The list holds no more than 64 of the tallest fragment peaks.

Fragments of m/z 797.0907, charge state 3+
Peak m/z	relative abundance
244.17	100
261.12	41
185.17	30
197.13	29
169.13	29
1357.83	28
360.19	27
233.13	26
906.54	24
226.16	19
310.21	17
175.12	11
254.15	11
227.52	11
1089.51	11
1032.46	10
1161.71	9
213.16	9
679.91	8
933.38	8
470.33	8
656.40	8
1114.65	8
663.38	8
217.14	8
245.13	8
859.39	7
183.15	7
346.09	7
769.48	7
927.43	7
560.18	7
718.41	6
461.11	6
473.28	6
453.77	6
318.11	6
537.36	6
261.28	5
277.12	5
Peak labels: y2 +PK = 244.17; y4 +IL = 470.33; y6 +AD = 656.40; y7 +L = 769.48; y8 +H = 906.54; y8++ = 453.77; y11 +GVV = 1161.71; y13 +PV = 1357.83; b2 +YP = 261.12; b3 +V = 360.19; b4 +I = 473.28; b8 = 933.38; b9 +V = 1032.46; y2-H2O = 226.16; a2 = 233.13; internal-PV-CO = 169.13; internal-VI-CO = 185.17; internal-PV = 197.13; internal-VI = 213.16; internal-PVG = 254.15; internal-PVI = 310.21; internal-DDD = 346.09; internal-DDDD = 461.11
Candidate: YPVIDDDDVPVGVVHLADILPK [near certain]
Formula: C110H173N25O34
Calculated monoisotopic mass: 2388.2577 Da
Matched intensity: 78%
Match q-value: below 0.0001
Protein: HlyC/CorC family transporter (Pden_3115, A1B6Q2)

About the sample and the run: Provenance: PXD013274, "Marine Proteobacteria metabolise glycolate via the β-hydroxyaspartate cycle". Organism: Paracoccus denitrificans PD1222. Sample conditions: strain: PD1222; material: cells; time: mid-exponential phase; extract: SDS lysate, tryptic peptides (SP3). Proteins were proteolysed with trypsin. Spectra from Q Exactive.